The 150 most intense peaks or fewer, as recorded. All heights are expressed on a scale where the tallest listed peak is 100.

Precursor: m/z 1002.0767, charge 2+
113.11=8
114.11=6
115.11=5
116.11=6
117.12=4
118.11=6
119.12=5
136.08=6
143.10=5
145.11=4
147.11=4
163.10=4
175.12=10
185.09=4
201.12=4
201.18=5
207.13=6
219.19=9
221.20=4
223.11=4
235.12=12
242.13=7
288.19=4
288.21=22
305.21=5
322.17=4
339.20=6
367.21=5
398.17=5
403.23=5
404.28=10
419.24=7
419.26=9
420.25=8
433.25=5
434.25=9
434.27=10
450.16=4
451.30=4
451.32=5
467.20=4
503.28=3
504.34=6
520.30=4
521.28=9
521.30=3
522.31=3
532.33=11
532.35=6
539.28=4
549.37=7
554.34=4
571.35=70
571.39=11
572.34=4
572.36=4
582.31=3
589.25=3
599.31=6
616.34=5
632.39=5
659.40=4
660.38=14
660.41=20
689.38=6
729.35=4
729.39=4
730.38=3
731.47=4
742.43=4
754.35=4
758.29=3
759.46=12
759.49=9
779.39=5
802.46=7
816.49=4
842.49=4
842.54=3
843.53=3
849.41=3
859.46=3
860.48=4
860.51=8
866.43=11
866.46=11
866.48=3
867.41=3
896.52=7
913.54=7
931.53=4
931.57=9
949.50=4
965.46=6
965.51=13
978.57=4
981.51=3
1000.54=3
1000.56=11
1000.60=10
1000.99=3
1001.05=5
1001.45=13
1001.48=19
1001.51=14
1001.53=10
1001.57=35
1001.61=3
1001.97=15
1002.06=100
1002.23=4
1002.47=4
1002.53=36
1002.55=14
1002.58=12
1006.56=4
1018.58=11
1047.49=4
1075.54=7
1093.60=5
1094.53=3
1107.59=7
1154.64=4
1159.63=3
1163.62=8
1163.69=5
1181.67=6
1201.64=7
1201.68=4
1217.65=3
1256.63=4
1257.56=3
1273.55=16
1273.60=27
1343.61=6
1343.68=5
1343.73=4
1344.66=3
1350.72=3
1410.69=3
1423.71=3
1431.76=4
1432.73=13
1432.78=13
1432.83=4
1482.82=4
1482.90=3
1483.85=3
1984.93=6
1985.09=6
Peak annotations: 175.12 y_1 +R; 288.21 y_2 +L; 571.35 y_5 +PSV; 896.52 y_8 +PLD; 1201.64 y_11 +GFT; 1482.82 y_14 +PAL; 434.25 b_1 +[iTRAQ8plex]-E; 521.28 b_2 +S; 689.38 b_4 +PA; 802.46 b_5 +L; 1006.56 b_7 +GF; 1107.59 b_8 +T; 1432.78 b_11 +PLD; 554.34 y_5-17; 503.28 b_2-18; 1002.06 parent^2; 113.11 tag reporter; 114.11 tag reporter; 115.11 tag reporter; 116.11 tag reporter; 117.12 tag reporter; 118.11 tag reporter; 119.12 tag reporter; 572.36 y_5 M+1
Proposed peptides:
1. [iTRAQ8plex]-ESPALGFTPLDPSVLR | very high, 99%
Mods: an iTRAQ 8-plex tag on the N-terminus; Elemental formula: C84[13C]7H147N22[15N]O27; Monoisotopic mass: 2002.1042 Da; Precursor mass error: +17.3 ppm; Share of listed intensity explained: 28%; Bonds covered: 9 of 15; Precursor neutral mass: 2002.139 Da; Residues the ladder does not order: P3-A4, G6-F7, P9-D11, P12-V14

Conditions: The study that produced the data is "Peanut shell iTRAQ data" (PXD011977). Derived from Arachis hypogaea. Experimental condition: run type: fraction series; material: shell; extract: high-pH reversed-phase peptide fraction; itraq channels: mixed treatment conditions. Enzyme used for proteolysis: trypsin. Instrument for these spectra: TripleTOF 5600.